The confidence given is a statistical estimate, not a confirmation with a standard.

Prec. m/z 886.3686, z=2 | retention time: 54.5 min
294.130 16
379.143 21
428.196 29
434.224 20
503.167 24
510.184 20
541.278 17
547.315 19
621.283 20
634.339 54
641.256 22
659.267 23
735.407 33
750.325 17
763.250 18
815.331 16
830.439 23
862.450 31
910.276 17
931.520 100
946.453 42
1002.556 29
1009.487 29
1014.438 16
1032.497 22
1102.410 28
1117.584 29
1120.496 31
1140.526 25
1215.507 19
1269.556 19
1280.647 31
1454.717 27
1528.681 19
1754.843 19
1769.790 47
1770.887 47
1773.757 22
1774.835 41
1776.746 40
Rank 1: DEEEEMM(+15.99)EVSLDATK (confidence 0.99)
PTMs: oxidation on M7
Elemental formula: C70H114N16O33S2
Mass error: +2.9 ppm
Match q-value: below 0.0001
Protein match: Tenascin-R (TNR, Q92752)
Organism: Homo sapiens
Order not fixed by the main ion series: D1-E4, E8-V9, D12-K15
Peak identities: 434.224: y4, 547.315: y5, 634.339: y6, 862.450: y8, 1009.487: y9, 1140.526: y10, 1269.556: y11, 503.167: b4, 763.250: b6, 910.276: b7

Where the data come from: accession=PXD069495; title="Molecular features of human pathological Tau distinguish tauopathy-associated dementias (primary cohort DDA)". The sample analysed here came from Homo sapiens. Sample conditions: material: cerebral cortex; clinical group: chronic traumatic encephalopathy; extract: sarkosyl-insoluble fraction. Protein cleavage by trypsin. Instrument | timsTOF Pro.